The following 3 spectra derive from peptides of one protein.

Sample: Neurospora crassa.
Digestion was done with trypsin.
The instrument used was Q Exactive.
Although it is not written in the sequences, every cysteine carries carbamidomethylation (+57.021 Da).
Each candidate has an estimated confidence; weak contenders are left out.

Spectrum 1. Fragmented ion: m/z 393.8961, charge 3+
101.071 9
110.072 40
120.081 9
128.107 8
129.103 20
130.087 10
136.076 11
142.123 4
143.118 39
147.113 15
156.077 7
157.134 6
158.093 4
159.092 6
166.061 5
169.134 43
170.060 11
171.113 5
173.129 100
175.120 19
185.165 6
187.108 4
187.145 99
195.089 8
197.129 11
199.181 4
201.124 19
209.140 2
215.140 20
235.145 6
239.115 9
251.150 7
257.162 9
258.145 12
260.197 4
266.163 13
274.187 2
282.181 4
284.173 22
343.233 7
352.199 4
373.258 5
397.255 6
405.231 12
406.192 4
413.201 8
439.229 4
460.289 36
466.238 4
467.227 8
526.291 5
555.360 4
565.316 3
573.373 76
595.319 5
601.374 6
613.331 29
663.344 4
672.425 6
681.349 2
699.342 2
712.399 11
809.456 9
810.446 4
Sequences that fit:
1) SLGIPVSEIHK [99%]
Fragment assignments: 110.072 [H immonium], 129.103 [y1-H2O], 130.087 [y1-NH3], 147.113 [y1], 173.129 [a2], 201.124 [b2], 258.145 [b3], 266.163 [y2-H2O], 284.173 [y2], 397.255 [y3], 405.231 [y7++], 413.201 [int PVSE], 467.227 [int SEIH], 526.291 [y4], 595.319 [y5-H2O], 613.331 [y5], 663.344 [int PVSEIH], 712.399 [y6], 809.456 [y7]

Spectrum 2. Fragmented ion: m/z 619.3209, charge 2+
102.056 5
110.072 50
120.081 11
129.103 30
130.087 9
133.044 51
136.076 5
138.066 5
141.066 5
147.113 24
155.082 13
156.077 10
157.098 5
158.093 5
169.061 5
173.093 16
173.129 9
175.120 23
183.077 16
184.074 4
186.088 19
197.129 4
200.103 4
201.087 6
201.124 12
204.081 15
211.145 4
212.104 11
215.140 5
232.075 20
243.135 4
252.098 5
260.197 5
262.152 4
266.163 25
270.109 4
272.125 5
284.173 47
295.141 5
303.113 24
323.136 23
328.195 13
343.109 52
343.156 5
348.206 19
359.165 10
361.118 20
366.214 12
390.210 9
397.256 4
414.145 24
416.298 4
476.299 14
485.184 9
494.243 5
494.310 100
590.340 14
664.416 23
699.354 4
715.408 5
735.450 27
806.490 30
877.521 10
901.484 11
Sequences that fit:
1) EACAAAGIPLHK [99%]
Fragment assignments: 102.056 [a1], 110.072 [H immonium], 129.103 [y1-H2O], 130.087 [y1-NH3], 133.044 [C(cam) immonium], 147.113 [y1], 173.093 [a2], 183.077 [b2-H2O], 200.103 [int AAG], 201.087 [b2], 204.081 [int AC-CO], 211.145 [int IP], 232.075 [int AC], 266.163 [y2-H2O], 284.173 [y2], 303.113 [int ACA], 343.109 [b3-H2O], 348.206 [int PLH], 361.118 [b3], 397.256 [y3], 414.145 [b4-H2O], 476.299 [y4-H2O], 485.184 [b5-H2O], 494.310 [y4], 664.416 [y6], 735.450 [y7], 806.490 [y8], 877.521 [y9]

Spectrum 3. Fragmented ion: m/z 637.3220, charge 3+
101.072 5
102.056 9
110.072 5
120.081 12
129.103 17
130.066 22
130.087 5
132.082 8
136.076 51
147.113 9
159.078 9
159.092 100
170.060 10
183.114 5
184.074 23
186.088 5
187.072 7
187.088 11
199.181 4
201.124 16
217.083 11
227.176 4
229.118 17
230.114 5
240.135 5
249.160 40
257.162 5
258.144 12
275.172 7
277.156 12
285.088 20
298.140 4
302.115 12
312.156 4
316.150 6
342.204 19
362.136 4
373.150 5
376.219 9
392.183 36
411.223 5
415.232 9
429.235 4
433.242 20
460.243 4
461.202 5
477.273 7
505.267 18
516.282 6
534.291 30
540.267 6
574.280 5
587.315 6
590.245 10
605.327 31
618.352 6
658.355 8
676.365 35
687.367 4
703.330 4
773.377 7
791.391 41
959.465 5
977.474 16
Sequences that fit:
1) YIDLLSEVWDAATGTQK [99%]
Fragment assignments: 101.072 [Q immonium], 102.056 [E immonium], 129.103 [y1-H2O], 130.087 [y1-NH3], 136.076 [Y immonium], 147.113 [y1], 159.078 [int TG], 159.092 [W immonium], 183.114 [int LS-H2O], 187.072 [int DA], 199.181 [int LL-CO], 201.124 [int LS], 217.083 [int SE], 227.176 [int LL], 229.118 [int ID], 230.114 [int TQ], 249.160 [a2], 257.162 [y2-H2O], 258.144 [y2-NH3], 275.172 [y2], 277.156 [b2], 298.140 [int SEV-H2O], 302.115 [int WD], 316.150 [int SEV], 342.204 [int IDL], 373.150 [int WDA], 376.219 [y3], 392.183 [b3], 415.232 [y4-H2O], 429.235 [int DLLS], 433.242 [y4], 477.273 [a4], 505.267 [b4], 516.282 [y5-H2O], 534.291 [y5], 587.315 [y6-H2O], 605.327 [y6], 618.352 [b5], 658.355 [y7-H2O], 676.365 [y7], 687.367 [b6-H2O], 773.377 [y8-H2O], 791.391 [y8], 959.465 [y9-H2O], 977.474 [y9]

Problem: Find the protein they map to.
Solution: Leucine--tRNA ligase, cytoplasmic (leu-6, P10857).

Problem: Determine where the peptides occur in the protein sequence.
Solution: SLGIPVSEIHK (198-208), EACAAAGIPLHK (877-888), YIDLLSEVWDAATGTQK (995-1011).

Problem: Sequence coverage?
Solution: They cover 40 of 1123 residues (4%).